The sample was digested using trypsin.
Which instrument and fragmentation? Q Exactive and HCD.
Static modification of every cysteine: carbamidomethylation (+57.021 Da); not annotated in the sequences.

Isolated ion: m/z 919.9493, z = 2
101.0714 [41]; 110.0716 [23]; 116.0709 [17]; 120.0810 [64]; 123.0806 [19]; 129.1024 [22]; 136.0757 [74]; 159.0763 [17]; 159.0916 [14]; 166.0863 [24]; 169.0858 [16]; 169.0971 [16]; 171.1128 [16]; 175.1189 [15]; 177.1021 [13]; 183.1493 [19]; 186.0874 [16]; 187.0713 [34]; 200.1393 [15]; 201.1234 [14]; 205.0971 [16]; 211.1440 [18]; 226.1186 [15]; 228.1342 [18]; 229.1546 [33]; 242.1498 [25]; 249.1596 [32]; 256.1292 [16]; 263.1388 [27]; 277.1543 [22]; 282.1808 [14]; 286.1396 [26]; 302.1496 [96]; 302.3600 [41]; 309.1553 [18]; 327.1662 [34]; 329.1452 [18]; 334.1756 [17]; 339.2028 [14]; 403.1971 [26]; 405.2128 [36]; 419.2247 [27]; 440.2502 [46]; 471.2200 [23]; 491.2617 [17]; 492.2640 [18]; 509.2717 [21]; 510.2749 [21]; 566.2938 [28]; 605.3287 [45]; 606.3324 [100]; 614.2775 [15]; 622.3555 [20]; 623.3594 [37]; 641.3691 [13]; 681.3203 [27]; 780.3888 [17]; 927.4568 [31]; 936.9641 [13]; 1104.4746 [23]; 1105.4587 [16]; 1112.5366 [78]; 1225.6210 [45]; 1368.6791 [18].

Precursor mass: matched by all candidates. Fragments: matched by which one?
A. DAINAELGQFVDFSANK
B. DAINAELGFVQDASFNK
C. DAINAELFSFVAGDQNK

Answer: A (DAINAELGQFVDFSANK).

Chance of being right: 99%
Identified fragments: y(10) = 1112.5366, immonium F = 120.0810, y(11) = 1225.6210, immonium Q = 101.0714, b(2) = 187.0713, y(8) = 927.4568, y(5) = 566.2938, y(6) = 681.3203, y(4) = 419.2247, y(1)-H2O = 129.1024, y(7) = 780.3888, a(2) = 159.0763, b(6) = 614.2775